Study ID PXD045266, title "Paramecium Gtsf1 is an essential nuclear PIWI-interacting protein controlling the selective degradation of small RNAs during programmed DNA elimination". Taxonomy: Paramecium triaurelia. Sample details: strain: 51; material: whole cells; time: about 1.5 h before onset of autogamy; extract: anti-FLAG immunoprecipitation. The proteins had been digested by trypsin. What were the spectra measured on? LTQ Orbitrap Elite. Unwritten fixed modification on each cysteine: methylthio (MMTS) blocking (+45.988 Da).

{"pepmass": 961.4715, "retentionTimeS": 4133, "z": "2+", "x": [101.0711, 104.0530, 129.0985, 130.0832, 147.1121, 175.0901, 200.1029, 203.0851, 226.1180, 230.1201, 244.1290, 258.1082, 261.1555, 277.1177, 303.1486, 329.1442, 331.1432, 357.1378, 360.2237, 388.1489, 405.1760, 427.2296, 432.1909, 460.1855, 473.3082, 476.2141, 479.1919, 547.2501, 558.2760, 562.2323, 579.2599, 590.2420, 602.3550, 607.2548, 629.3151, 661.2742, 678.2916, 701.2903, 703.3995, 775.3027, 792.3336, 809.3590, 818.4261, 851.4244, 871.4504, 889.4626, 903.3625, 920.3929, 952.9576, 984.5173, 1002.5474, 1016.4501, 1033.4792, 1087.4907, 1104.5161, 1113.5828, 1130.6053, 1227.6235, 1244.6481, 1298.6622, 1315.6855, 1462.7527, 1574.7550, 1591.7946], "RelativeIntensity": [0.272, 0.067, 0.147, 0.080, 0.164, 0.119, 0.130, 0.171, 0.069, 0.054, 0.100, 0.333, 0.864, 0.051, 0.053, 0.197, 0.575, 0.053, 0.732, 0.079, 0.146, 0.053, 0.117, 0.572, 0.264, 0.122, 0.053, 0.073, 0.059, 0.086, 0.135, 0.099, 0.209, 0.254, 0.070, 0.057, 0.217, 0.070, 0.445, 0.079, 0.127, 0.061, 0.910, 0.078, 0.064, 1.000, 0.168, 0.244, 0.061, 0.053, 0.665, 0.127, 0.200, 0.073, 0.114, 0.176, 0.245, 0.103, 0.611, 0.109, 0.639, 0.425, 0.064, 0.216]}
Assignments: 889.4626: y8, 818.4261: y7, 261.1555: y2, 360.2237: y3, 1002.5474: y9, 1315.6855: y12, 1244.6481: y11, 331.1432: b3, 460.1855: b4, 703.3995: y6, 1462.7527: y13, 258.1082: QE internal, 101.0711: imm Q, 473.3082: y4, 607.2548: b5, 1130.6053: y10, 920.3929: b8, 678.2916: b6, 1591.7946: y14, 602.3550: y5, 1033.4792: b9, 329.1442: AQE internal, 1113.5828: y10-NH3, 203.0851: b2, 903.3625: b8-NH3, 147.1121: y1, 405.1760: QEF internal, 579.2599: a5, 200.1029: AQ internal, 1016.4501: b9-NH3, 792.3336: b7, 476.2141: AQEF internal, 175.0901: a2, 432.1909: a4, 1104.5161: b10, 1298.6622: y12-NH3, 1227.6235: y11-NH3, 244.1290: y2-NH3, 775.3027: b7-NH3, 851.4244: y15-H2O^2+, 1087.4907: b10-NH3, 104.0530: imm M, 871.4504: y8-H2O, 952.9576: prec-NH3^2+, 303.1486: a3, 427.2296: ANQL internal, 277.1177: EF internal
Peptide candidates:
1) MAQEFANQLAN[+0.9840]TEIVNK [high]
Mods: deamidation on N11
Elemental formula: C82H132N22O29S
Calculated mass: 1920.9251 Da
Share of listed intensity explained: 91%
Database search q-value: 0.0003
From protein: Uncharacterized protein (PSON_ATCC_30995.1.T0880154, A0A8S1PVU4)
Neutral mass: 1920.928 Da